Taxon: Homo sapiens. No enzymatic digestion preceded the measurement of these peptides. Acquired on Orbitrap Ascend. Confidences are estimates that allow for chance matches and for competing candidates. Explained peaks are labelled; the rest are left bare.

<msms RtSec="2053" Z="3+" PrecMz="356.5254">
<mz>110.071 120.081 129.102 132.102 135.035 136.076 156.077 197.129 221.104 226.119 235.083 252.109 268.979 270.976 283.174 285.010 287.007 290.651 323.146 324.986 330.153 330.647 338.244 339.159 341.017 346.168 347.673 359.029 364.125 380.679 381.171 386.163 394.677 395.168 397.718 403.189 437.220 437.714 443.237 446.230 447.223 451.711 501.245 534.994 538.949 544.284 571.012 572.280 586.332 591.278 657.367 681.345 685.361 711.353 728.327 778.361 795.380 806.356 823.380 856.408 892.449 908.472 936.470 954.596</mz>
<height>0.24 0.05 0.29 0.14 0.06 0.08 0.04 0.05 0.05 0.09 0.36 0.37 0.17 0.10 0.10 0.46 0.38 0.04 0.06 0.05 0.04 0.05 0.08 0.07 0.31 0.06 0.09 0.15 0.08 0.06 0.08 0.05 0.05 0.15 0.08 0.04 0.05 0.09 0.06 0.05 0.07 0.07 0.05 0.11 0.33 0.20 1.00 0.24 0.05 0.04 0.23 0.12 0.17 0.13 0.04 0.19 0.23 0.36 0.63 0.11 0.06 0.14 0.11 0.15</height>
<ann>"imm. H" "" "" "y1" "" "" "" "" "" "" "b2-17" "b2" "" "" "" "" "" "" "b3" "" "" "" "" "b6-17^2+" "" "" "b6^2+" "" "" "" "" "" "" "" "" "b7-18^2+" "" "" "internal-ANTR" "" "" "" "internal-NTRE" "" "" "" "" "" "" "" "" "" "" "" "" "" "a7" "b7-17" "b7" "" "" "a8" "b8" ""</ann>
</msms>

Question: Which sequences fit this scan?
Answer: NHANTRELI
Confidence in the match: almost certain, 98%
Next best: none in contention

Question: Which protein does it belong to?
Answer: Armadillo repeat-containing X-linked protein 5 (ARMCX5, Q6P1M9), residues 462 to 470.

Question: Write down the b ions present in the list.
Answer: b2, b3, b6, b7 and b8.

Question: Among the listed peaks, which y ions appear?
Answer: y1.

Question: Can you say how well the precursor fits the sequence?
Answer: By calculation the m/z is 356.5246, which means an error of +2.3 ppm.